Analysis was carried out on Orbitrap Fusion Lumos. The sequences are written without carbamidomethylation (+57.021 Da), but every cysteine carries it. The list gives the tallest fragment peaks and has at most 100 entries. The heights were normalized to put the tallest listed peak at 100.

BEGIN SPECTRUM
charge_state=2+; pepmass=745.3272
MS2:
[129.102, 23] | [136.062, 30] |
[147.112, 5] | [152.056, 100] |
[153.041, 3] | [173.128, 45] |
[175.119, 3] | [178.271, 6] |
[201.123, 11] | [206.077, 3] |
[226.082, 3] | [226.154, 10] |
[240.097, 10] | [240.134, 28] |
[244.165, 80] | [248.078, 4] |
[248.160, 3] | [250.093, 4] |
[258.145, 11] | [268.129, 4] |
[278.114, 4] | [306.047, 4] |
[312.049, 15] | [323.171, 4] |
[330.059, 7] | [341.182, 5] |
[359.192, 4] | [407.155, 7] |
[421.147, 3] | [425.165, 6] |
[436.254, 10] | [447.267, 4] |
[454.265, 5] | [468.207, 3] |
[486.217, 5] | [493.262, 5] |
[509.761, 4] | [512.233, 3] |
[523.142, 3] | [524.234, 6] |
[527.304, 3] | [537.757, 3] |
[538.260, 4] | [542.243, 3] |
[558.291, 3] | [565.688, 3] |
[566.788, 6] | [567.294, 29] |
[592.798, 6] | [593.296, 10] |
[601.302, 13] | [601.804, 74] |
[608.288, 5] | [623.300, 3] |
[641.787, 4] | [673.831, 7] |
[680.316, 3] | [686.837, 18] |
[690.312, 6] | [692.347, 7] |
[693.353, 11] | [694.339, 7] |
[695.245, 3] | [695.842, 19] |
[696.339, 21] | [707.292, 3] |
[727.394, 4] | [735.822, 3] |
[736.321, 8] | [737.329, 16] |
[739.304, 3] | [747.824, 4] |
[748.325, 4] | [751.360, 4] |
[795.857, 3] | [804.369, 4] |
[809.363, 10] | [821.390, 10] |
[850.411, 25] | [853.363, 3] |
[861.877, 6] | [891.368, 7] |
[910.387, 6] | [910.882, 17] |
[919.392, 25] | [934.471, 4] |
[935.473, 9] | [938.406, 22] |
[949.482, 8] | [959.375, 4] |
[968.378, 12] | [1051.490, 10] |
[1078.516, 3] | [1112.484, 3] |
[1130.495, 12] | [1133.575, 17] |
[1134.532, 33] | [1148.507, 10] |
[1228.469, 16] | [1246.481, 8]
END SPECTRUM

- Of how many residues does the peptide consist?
  It contains 12 residues.

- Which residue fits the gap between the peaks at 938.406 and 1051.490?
  gap=113.084; residue=leucine or isoleucine (L/I); residue mass=113.084

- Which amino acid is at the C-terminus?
  Lysine, i.e. K.

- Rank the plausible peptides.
  EKT[Phospho]IEDATYDPK
Assignment confidence: confident, 99%

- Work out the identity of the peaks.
  y1-H2O at 129.102 | y1 at 147.112 | y2-H2O at 226.154 | b2-H2O at 240.134 | y2 at 244.165 | b2 at 258.145 | b3-H3PO4 at 341.182 | y3 at 359.192 | b3-H2O at 421.147 | b4-H3PO4 at 454.265 | y5 at 623.300 | y6 at 694.339 | precursor-H3PO4++ at 696.339 | precursor-H2O++ at 736.321 | y7 at 809.363 | y8 at 938.406 | y9 at 1051.490 | y10-H3PO4 at 1134.532 | b10-H3PO4 at 1148.507 | b10-H2O at 1228.469 | b10 at 1246.481